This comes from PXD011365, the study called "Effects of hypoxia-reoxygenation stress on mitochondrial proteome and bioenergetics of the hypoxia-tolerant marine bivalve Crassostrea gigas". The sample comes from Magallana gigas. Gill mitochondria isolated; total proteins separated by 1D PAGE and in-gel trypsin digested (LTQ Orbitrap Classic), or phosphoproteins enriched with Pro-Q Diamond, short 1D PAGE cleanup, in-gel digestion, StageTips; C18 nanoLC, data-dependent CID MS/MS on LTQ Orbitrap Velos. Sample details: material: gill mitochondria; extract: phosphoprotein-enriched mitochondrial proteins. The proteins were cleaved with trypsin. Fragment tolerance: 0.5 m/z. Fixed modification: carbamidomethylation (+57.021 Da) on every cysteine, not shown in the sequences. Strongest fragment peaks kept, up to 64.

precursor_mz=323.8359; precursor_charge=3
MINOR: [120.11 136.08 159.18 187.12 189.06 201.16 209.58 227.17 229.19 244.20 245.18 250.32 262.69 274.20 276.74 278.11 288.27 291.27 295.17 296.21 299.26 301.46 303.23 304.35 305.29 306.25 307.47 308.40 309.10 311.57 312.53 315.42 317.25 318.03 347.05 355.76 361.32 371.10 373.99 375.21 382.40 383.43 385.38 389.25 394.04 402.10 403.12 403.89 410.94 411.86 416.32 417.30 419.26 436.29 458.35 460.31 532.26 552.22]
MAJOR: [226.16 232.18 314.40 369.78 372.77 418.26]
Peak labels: 232.18 [y(2)] | 418.26 [y(3)] | 372.77 [y(5)++] | 226.16 [b(2)] | 389.25 [b(3)] | 552.22 [b(4)] | 369.78 [b(5)++] | 136.08 [Y immonium] | 159.18 [W immonium] | 419.26 [y(3) 13C]
Assignment: KPYYWGR, 0.90
Precursor mass error: -1.0 ppm | Residues the ladder does not order: K1-P2, G6-R7